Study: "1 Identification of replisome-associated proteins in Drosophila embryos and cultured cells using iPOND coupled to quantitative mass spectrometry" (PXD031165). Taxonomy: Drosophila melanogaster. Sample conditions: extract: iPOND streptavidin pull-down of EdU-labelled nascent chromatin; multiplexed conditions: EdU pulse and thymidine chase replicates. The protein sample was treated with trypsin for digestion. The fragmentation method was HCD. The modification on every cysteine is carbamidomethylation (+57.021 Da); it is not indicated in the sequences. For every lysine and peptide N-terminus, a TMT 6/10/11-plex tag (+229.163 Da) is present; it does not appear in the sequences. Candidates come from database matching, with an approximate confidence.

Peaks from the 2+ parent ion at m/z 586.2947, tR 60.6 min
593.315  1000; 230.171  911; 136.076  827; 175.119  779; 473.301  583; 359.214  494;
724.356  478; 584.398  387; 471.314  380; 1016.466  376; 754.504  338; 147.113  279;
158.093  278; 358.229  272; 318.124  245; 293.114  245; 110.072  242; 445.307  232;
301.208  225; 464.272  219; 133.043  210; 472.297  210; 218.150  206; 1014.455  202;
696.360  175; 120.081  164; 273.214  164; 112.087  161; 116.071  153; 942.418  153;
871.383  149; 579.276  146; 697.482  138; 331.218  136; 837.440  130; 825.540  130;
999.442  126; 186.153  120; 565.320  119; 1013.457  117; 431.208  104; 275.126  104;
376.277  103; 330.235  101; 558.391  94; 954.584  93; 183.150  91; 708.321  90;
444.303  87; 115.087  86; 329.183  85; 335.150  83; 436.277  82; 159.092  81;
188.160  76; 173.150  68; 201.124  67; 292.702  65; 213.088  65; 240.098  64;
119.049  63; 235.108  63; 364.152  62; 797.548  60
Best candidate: AYEMLCR 0.99
Modifications: only the fixed ones
Molecular formula: C47[13C]4H83N12[15N]O14S2
Precursor mass error: +1.7 ppm
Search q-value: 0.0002
Source protein: procollagen-proline 4-dioxygenase (PH4alphaEFB, Q9VA69)
Taxon: Drosophila melanogaster
Assigned peaks: Imm-R-NH3 112.087, Imm-C(cam) 133.043, Imm-Y 136.076, y1-NH3 158.093, y1 175.119, tag ion 230.171, a1 273.214, b1 301.208, y2-NH3 318.124, y2 335.150, y3-NH3 431.208, a2 436.277, b2 464.272, a3 565.320, y4 579.276, b3 593.315, a4 696.360, y5 708.321, b4 724.356, b5 837.440, y6 871.383